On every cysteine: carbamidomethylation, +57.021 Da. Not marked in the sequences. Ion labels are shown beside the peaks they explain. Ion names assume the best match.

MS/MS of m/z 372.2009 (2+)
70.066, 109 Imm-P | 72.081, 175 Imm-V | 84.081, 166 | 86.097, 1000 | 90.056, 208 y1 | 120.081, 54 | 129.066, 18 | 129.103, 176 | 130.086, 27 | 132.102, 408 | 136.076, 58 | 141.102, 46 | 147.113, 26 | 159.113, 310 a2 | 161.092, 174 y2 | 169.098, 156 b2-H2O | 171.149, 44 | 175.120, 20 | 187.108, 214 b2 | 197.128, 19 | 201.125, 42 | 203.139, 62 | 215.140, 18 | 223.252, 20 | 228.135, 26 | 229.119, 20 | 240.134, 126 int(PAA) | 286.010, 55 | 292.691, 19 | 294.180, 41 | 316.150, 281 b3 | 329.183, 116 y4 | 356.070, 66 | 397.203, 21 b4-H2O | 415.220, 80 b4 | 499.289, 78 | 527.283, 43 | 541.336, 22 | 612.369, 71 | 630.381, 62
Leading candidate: SVEVPAAA (99%)
PTMs: none
Chemical formula: C32H54N8O12
Intensity explained: 42%
Bond coverage: 5 of 7
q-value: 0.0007
From protein: HMA domain-containing protein (BJF96_g4090, A0A2J8FG10)
Taxon: Verticillium dahliae
Residues whose order the peaks leave open: S1-V2, P5-A6

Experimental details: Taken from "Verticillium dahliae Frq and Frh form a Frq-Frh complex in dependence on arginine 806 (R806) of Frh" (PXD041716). Organism: Verticillium dahliae JR2. Digestion was done with trypsin. The instrument in this experiment was Q Exactive HF. Peaks come from MaxQuant's processed lists, in which most multiply charged fragments are given as 1+.